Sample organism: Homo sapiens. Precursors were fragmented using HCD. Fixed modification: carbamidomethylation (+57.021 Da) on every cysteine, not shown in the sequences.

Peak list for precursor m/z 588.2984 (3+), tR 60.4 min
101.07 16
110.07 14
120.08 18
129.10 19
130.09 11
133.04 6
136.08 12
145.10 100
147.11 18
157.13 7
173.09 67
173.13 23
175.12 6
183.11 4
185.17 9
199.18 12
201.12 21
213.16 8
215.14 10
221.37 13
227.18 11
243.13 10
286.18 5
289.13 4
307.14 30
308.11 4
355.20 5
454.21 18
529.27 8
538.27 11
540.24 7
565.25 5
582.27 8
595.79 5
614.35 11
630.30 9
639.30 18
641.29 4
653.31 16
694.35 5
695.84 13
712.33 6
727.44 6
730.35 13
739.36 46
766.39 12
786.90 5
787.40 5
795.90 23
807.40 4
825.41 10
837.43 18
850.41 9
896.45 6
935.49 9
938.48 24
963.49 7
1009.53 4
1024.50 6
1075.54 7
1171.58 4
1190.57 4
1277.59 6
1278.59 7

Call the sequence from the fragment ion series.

A precursor at m/z 588.2984 with charge 3+ means a neutral mass of 1761.873 Da.

For the y series, read from the C-terminus and start from water plus a proton (19.018):
y1 147.11: +128.09 = K
y2 307.14: +160.03 = C(+57.02)
y3 454.21: +147.07 = F
y4 582.27: +128.06 = Q
y5 653.31: +71.04 = A
y6 766.39: +113.08 = L/I
y7 837.43: +71.04 = A
y8 938.48: +101.05 = T
y9 1075.54: +137.06 = H
y10 1190.57: +115.03 = D
y11 1277.59: +87.02 = S
Gap between the last y ion and the whole peptide (MH+): 485.29 = residues left unassigned

The b ladder begins at 1.007 (a proton) and is read from the N-terminus:
b2 173.09: +172.08 = perhaps A + T (order unknown)
b3 286.18: +113.09 = L/I
b 825.41: +539.23 = residues left unassigned

The complement of y 1277.59 lies 200.12 from b 286.18: perhaps L/I + S, or T + V (order unknown)

These steps get as far as <172.08>L<200.12>SDHTALAQFCK, leaving the gaps open. Any L could be I.

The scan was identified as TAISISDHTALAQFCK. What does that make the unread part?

TA weighs 172.085, for the gap of 172.08.
SI weighs 200.116, for the gap of 200.12.
The peptide's calculated mass is 1761.872 Da.

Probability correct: 99%
Ion assignments:
147.11: y1
307.14: y2
454.21: y3
582.27: y4
653.31: y5
766.39: y6
837.43: y7
938.48: y8
1075.54: y9
538.27: y9 2+
1190.57: y10
595.79: y10 2+
1277.59: y11
639.30: y11 2+
695.84: y12 2+
739.36: y13 2+
795.90: y14 2+
173.09: b2
286.18: b3
825.41: b8
129.10: y1-H2O
130.09: y1-NH3
289.13: y2-H2O
565.25: y4-NH3
529.27: y9-H2O 2+
630.30: y11-H2O 2+
730.35: y13-H2O 2+
786.90: y14-H2O 2+
355.20: b4-H2O
807.40: b8-H2O
145.10: a2
173.13: internal IS-CO
183.11: internal IS-H2O
201.12: internal IS
308.11: internal FC
101.07: Imm-Q
110.07: Imm-H
120.08: Imm-F
133.04: Imm-C(cam)
787.40: y14-H2O 2+ 13C
1278.59: y11 13C